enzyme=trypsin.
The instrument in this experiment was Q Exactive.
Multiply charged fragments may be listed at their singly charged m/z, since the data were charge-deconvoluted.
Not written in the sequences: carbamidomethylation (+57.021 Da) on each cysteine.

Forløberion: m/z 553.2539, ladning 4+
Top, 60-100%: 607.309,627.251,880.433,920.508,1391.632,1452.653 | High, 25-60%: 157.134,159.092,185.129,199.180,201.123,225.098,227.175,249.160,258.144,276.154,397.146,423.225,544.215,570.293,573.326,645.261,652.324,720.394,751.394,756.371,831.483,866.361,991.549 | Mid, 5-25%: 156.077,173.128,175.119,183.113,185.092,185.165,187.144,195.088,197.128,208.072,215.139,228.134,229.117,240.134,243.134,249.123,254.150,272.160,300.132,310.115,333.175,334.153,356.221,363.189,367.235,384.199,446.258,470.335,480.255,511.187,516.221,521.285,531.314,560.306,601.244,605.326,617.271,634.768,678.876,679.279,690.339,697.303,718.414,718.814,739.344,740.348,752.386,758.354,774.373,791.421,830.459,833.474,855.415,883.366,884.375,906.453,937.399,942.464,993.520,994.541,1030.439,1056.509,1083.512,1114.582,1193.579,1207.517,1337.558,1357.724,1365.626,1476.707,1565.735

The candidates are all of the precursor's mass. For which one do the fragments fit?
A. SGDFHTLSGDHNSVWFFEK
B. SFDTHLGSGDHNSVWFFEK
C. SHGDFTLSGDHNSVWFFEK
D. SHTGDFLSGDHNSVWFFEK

Best fit: C

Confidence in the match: 99%
Explained peaks:
159.092,immonium W
225.098,b2
258.144,y2-H2O
276.154,y2
310.115,HGD internal
397.146,b4
423.225,y3
516.221,a5
544.215,b5
570.293,y4
617.271,a6
627.251,b6-H2O
634.768,b12++
645.261,b6
718.814,b14-H2O++
739.344,y5-NH3
756.371,y5
758.354,b7
774.373,y13-H2O++
942.464,y7
1056.509,y8
1193.579,y9
1337.558,b13-H2O
1365.626,y11
1452.653,y12
1565.735,y13